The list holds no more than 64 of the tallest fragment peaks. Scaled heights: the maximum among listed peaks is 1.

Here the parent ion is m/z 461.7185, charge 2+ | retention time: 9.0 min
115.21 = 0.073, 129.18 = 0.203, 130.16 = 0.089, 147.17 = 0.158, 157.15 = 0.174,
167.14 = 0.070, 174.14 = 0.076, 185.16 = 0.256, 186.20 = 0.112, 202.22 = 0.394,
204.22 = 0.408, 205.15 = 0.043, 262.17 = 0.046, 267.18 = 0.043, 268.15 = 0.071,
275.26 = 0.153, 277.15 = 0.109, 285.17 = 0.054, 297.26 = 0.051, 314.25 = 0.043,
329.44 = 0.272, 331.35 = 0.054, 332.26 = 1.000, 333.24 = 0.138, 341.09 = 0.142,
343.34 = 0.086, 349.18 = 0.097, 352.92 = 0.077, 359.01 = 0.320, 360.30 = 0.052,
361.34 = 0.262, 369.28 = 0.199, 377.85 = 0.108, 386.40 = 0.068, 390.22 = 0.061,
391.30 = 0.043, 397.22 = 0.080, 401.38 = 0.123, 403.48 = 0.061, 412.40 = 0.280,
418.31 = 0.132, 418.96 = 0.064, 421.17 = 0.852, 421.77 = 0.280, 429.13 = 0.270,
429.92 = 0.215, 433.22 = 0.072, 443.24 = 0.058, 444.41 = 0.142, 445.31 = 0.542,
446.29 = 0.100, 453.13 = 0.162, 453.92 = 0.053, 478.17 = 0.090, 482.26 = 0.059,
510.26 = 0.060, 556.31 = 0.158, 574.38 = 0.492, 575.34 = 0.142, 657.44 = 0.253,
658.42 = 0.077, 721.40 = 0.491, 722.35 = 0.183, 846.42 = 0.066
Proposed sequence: SNM[Oxidation]EIGAGK (confidence 0.99)
Modified residues: oxidation on M3; Formula: C36H63N11O15S; Error: -0.1 ppm; Intensity explained: 47%; Backbone bonds with an ion: 8 of 8; Protein match: Large ribosomal subunit protein uL23 (rplW, B8I7Y1); Protein's organism: Ruminiclostridium cellulolyticum; Precursor neutral mass: 921.422 Da
Peaks accounted for: 147.17 (y1) | 204.22 (y2) | 275.26 (y3) | 332.26 (y4) | 445.31 (y5) | 574.38 (y6) | 721.40 (y7) | 361.34 (y7++) | 418.31 (y8++) | 202.22 (b2) | 349.18 (b3) | 478.17 (b4) | 129.18 (y1-H2O) | 314.25 (y4-H2O) | 185.16 (b2-NH3) | 174.14 (a2) | 446.29 (y5 13C) | 575.34 (y6 13C) | 722.35 (y7 13C)

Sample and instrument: Sample details: organism: Ruminiclostridium cellulolyticum + Desulfovibrio vulgaris + Methanospirillum hungatei + Methanosaeta concilii; strain: H10 + Hildenborough + JF-1 + GP6; material: cells (quad-culture cell pellet); medium: modified VM medium with 10 g/L cellulose. The peptides come from proteins digested with trypsin. Acquired on LTQ Orbitrap Elite with HCD. Expect fragment mass errors of up to 0.5 m/z.